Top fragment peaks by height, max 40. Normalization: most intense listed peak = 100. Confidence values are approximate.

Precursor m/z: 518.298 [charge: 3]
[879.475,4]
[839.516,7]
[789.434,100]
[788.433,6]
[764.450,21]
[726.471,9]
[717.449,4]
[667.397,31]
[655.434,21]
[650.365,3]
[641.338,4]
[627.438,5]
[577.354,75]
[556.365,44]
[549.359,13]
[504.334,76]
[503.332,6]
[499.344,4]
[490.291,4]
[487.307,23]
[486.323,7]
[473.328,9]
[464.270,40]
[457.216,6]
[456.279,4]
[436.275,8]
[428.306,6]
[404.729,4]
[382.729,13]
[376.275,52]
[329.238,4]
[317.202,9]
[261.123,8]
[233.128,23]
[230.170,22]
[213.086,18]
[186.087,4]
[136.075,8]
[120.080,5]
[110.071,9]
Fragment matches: 376.275 (y1 +K(tmt)) | 504.334 (y2 +Q) | 667.397 (y3 +Y) | 764.450 (y4 +P) | 382.729 (y4++) | 879.475 (y5 +D) | 317.202 (b1 +(tmt)-S) | 464.270 (b2 +F) | 577.354 (b3 +L) | 789.434 (b5 +PD) | 486.323 (y2-H2O) | 487.307 (y2-NH3) | 650.365 (y3-NH3) | 436.275 (a2) | 549.359 (a3) | 213.086 (internal PD) | 233.128 (internal PY-CO) | 261.123 (internal PY) | 120.080 (immonium F) | 136.075 (immonium Y) | 230.170 (whole tag)
Possible identities:
#1 (tmt)-SFLPDPYQK(tmt) (very strong, 99%)
Theoretical neutral mass: 1551.8703 Da
Bonds covered: 8 of 8
From protein: Prosaposin (PSAP, A0ABI7YHN0)
Neutral mass: 1551.872 Da
Termini: one end was not made by the enzyme
Stretches of unproven order: none

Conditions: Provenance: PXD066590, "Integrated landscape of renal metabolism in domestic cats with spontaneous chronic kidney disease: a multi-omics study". Origin (species): Felis catus. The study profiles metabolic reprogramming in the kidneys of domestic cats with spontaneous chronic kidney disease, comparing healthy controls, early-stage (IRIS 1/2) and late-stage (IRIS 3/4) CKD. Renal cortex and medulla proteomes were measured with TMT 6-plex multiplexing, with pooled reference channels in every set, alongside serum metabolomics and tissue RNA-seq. Conditions of this sample: material: kidney medulla. Proteins were subjected to digestion with trypsin. The mass spectrometer used for acquisition was Orbitrap Fusion Lumos.